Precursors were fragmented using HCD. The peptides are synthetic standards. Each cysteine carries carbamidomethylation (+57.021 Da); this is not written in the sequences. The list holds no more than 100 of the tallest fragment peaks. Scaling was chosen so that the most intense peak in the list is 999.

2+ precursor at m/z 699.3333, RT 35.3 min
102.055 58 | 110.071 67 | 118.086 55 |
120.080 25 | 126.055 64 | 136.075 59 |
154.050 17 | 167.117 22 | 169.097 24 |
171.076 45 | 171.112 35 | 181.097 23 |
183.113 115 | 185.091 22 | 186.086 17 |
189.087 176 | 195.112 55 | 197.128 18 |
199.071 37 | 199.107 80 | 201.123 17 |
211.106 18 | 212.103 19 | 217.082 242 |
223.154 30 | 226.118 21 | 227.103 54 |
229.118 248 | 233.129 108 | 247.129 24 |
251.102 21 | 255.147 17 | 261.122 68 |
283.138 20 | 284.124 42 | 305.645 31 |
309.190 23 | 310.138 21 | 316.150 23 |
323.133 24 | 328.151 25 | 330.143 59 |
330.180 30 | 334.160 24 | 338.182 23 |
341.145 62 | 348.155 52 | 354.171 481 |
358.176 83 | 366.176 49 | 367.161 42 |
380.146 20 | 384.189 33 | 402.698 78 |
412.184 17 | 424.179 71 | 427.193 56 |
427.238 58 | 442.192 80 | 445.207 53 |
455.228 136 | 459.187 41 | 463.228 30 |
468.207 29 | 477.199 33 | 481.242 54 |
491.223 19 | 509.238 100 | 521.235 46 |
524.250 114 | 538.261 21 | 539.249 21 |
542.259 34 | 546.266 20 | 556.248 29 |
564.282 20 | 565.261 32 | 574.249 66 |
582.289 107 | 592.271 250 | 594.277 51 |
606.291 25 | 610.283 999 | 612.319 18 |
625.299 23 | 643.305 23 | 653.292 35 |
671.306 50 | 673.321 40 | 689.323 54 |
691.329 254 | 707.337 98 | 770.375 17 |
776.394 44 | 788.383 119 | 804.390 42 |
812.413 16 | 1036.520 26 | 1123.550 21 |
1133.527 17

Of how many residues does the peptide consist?
14 residues.

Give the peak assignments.
102.055 -> immonium E | 118.086 -> y1 | 136.075 -> immonium Y | 167.117 -> internal-PP-CO | 169.097 -> internal-PA | 171.112 -> a2 | 181.097 -> b2-H2O | 189.087 -> internal-SE-CO | 195.112 -> internal-PP | 199.071 -> internal-SE-H2O | 199.107 -> b2 | 212.103 -> internal-GGP | 217.082 -> internal-SE | 226.118 -> internal-GPA | 227.103 -> internal-PE | 229.118 -> y2-H2O | 233.129 -> internal-PY-CO | 247.129 -> y2 | 251.102 -> internal-YS | 261.122 -> internal-PY | 283.138 -> internal-GGPA | 284.124 -> internal-PEG | 310.138 -> b3-H2O | 316.150 -> y3-H2O | 328.151 -> b3 | 330.143 -> internal-PYS-H2O | 334.160 -> y3 | 341.145 -> internal-PEGG | 348.155 -> internal-PYS | 358.176 -> internal-PPY | 367.161 -> b4-H2O | 380.146 -> internal-YSE | 424.179 -> b5-H2O | 442.192 -> b5 | 445.207 -> internal-PPYS | 455.228 -> internal-PPPY | 477.199 -> internal-PYSE | 509.238 -> internal-PEGGPA | 521.235 -> b6-H2O | 539.249 -> b6 | 542.259 -> internal-PPPYS | 574.249 -> internal-PPYSE | 582.289 -> a7 | 592.271 -> b7-H2O | 594.277 -> y5 | 610.283 -> b7 | 671.306 -> internal-PPPYSE | 673.321 -> y6-H2O | 689.323 -> b8-H2O | 691.329 -> y6 | 707.337 -> b8 | 770.375 -> y7-H2O | 776.394 -> a9 | 788.383 -> y7 | 804.390 -> b9 | 1133.527 -> b12-H2O

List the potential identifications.
TPEGGPAPPPYSEV
Confidence in the match: firm, 99%

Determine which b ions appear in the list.
b2, b3, b5, b6, b7, b8 and b9.